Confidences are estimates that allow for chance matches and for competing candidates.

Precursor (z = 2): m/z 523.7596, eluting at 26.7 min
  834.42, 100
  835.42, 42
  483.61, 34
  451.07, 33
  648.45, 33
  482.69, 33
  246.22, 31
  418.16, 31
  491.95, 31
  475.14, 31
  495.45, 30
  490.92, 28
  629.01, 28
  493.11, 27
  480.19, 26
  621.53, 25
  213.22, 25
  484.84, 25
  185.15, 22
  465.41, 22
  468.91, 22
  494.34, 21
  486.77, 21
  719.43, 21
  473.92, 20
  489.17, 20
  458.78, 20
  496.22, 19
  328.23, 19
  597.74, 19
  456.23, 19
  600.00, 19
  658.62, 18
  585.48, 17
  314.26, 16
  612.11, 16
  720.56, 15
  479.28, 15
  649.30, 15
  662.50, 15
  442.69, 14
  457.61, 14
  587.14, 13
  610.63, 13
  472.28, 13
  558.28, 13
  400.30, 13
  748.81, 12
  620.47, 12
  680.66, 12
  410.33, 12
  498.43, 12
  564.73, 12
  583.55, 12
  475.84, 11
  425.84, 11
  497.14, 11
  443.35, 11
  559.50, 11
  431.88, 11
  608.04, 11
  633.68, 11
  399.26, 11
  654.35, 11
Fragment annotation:
185.15  a2
213.22  b2
246.22  y2
328.23  b3
399.26  b4
418.16  y4 or y8^2
648.45  y6
649.30  y6 13C
719.43  y7
834.42  y8
835.42  y8 13C
Assignment: VLDAETGDAR
Est. probability: 99%
Modifications: none
Calculated mass: 1045.5040 Da
Residues the ladder does not order: V1-L2, E5-D8, A9-R10

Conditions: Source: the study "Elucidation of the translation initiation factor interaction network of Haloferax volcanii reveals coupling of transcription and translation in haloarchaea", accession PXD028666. Origin (species): Haloferax volcanii. Sample details: material: cytoplasmic extract, nickel affinity eluate; extract: His6-tag co-affinity isolation, tryptic digest. The protein sample was treated with trypsin for digestion. Instrument: LTQ Orbitrap Velos; fragmentation: CID. The fragment scans are low resolution (about ±0.5 m/z).